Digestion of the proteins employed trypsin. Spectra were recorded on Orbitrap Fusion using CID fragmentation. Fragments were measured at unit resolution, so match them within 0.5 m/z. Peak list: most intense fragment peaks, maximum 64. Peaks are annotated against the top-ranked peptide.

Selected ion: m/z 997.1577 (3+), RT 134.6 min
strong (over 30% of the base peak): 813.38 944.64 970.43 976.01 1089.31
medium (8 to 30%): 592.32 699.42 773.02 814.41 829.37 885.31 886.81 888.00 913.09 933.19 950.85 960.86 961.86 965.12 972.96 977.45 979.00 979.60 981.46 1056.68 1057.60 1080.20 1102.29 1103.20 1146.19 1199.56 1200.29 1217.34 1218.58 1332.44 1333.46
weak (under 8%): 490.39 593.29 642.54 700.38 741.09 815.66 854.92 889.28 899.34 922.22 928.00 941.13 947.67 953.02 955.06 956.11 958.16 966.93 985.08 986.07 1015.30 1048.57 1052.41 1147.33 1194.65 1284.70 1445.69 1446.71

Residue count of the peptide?
A total of 24 residues.

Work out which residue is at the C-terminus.
Arginine (R)

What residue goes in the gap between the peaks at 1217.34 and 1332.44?
The residue mass of aspartate (D) is 115.03, which matches the gap of 115.10.

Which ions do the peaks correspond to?
813.38 = y7, 1015.30 = y9 +SD, 1217.34 = y11 +DS, 1332.44 = y12 +D, 1445.69 = y13 +L, 922.22 = y16^2+ +HNM(+15.99), 972.96 = y17^2+ +T, 592.32 = b3 +(+229.16)-QSF, 885.31 = b6 +PPV, 773.02 = b11^2+, 829.37 = b12^2+ +L, 886.81 = b13^2+ +D, 944.64 = b14^2+ +D, 1089.31 = b17^2+ +SSD, 979.00 = b15-H2O^2+, 699.42 = b10^2+ or y6-NH3, 1102.29 = y10 or y19^2+, 1199.56 = y21^2+ or y11-H2O, 593.29 = b3 M+1, 814.41 = y7 M+1, 1446.71 = y13 M+1

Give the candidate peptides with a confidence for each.
(+229.16)-QSFPPVC(+57.02)THNM(+15.99)LDDSSDPILTTIR - 99%

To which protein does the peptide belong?
Glycogen [starch] synthase, muscle (GYS1, P13807), residues 438 to 461.

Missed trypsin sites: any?
Missed sites: 0.

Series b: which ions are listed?
b3, b6, b11, b12, b13, b14 and b17.

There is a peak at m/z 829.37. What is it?
The peak at m/z 829.37 is b12^2+: the first 12 residues (QSFPPVCTHNML), charge 2+.